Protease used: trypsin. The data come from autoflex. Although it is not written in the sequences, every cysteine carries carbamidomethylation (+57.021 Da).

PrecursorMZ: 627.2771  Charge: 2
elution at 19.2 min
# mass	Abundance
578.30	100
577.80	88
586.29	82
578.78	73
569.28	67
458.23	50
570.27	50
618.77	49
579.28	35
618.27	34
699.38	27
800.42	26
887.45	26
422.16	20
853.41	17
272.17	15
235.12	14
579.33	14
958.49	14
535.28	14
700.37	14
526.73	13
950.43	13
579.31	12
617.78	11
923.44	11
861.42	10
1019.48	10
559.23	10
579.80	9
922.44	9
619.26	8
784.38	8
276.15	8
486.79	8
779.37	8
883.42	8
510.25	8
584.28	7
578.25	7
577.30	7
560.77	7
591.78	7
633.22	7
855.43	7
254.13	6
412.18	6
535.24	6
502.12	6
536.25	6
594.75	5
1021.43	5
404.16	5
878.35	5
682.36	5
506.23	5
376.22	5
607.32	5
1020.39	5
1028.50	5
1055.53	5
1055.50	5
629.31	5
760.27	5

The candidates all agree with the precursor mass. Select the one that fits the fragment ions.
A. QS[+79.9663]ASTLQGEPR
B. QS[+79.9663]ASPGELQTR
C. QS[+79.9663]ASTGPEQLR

Answer: A
The b and y ions that match come to 7 for A, 3 for B and 4 for C.

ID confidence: 99%
Peaks accounted for:
- y2, 272.17
- int. QGEP, 412.18
- y4, 458.23
- y5, 586.29
- parent-18^2, 618.27
- parent-17^2, 618.77
- y6-17, 682.36
- y6, 699.38
- y7, 800.42
- y8, 887.45
- y9, 958.49